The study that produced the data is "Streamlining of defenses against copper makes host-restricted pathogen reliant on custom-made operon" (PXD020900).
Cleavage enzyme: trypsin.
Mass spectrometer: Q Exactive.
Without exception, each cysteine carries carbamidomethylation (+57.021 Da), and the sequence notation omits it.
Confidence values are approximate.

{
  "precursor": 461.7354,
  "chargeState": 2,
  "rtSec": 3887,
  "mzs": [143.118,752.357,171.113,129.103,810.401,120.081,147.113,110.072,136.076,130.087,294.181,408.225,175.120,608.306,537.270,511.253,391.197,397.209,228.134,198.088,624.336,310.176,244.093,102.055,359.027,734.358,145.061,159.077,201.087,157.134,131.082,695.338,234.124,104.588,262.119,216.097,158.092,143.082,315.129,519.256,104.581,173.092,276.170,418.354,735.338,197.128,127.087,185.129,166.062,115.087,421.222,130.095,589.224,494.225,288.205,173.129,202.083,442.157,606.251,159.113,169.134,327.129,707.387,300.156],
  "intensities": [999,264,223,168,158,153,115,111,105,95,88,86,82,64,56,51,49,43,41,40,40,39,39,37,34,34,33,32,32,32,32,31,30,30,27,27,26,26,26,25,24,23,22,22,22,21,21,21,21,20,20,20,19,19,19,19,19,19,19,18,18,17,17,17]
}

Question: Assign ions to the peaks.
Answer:
102.055	imm. E
120.081	imm. F
129.103	y1-H2O
130.087	y1-NH3
131.082	internal SA-CO
143.118	a2
145.061	internal GS
147.113	y1
159.077	internal SA
171.113	b2
173.092	internal AE-CO
198.088	internal GSA-H2O
201.087	internal AE
216.097	internal GSA
228.134	b3
234.124	internal NF-CO
244.093	internal EN
262.119	internal NF
276.170	y2-H2O
294.181	y2
315.129	internal AEN
391.197	y3-NH3
408.225	y3
519.256	y4-H2O
537.270	y4
608.306	y5
695.338	y6
735.338	y7-NH3
752.357	y7

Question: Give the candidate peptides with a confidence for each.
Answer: GLGSAENFK 99%

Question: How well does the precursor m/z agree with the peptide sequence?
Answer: Using the theoretical m/z of 461.7351, one obtains an error of +0.7 ppm.